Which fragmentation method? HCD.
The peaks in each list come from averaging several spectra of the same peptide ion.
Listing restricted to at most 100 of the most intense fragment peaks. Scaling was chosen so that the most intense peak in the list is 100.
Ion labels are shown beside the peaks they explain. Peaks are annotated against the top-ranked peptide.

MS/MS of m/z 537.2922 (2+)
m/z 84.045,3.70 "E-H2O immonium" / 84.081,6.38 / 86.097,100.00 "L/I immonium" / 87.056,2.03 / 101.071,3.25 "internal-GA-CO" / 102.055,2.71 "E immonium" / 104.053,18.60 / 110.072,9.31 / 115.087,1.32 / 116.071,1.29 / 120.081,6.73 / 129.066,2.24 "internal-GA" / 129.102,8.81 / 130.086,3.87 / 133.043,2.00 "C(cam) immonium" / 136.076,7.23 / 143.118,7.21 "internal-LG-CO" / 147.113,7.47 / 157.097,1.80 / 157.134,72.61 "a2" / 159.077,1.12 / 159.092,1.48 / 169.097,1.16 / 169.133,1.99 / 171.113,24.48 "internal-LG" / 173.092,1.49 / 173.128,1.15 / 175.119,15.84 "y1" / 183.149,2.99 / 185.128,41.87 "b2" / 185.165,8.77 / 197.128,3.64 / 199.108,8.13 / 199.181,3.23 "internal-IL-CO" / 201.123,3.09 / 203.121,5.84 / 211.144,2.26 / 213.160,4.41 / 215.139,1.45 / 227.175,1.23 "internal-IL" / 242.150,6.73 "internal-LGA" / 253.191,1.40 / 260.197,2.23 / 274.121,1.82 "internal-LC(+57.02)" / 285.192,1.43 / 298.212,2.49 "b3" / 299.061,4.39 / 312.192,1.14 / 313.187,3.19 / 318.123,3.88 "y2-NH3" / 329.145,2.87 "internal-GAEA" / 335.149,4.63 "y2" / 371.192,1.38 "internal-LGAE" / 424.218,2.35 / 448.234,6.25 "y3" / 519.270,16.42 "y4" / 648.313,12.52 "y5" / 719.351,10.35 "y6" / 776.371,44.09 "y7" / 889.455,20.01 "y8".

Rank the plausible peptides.
AILGAEALC(+57.02)R - firm, 99%

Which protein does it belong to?
Probable cyclic di-GMP phosphodiesterase PdeI (pdeI, P75800), residues 557 to 566.

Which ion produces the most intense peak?
It is L/I immonium at m/z 86.097: the immonium ion of leucine or isoleucine.

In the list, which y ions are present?
y1, y2, y3, y4, y5, y6, y7 and y8.